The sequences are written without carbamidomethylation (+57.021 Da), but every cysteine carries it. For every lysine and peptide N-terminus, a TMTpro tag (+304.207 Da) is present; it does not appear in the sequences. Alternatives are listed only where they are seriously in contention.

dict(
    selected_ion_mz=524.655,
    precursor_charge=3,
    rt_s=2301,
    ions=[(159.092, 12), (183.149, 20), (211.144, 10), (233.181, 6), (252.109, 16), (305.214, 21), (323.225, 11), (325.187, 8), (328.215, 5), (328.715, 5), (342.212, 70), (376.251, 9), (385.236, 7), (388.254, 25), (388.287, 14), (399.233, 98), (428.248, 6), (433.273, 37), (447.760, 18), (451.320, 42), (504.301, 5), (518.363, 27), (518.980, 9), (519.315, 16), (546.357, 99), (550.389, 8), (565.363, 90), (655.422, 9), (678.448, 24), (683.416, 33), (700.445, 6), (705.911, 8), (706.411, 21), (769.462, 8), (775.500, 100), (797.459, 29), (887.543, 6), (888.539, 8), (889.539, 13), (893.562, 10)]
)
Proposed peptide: AGIHNPLNK (0.99)
Modified residues: only the fixed ones
Molecular formula: C58[13C]14H120N16[15N]4O18
Intensity explained: 86%
Backbone bonds with an ion: 8 of 8
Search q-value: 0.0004
Taxon: Mus musculus
Measured neutral mass: 1570.943 Da
Termini: one end was not made by the enzyme
Stretches of unproven order: none
Fragment matches: y1+ 451.320, y2+ 565.363, y3+ 678.448, y4+ 775.500, y4++ 388.254, y5+ 889.539, b1+ 376.251, b2+ 433.273, b3+ 546.357, b4+ 683.416, b4++ 342.212, b5+ 797.459, b5++ 399.233, b6++ 447.760, b7++ 504.301, a3+ 518.363, a4+ 655.422, a5+ 769.462, prec-NH3+++ 518.980, int. PL-CO 183.149, int. PL 211.144, int. HN 252.109, int. NPL 325.187, tag ion 305.214, prec-NH3+++ isotope 519.315

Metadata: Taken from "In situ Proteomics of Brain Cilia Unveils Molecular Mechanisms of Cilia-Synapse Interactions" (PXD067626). Taxonomy: Mus musculus. Recorded for this sample: extract: streptavidin-enriched biotinylated proteins; fraction: fraction 9. Proteins were subjected to digestion with trypsin. Tandem mass spectra were obtained by HCD.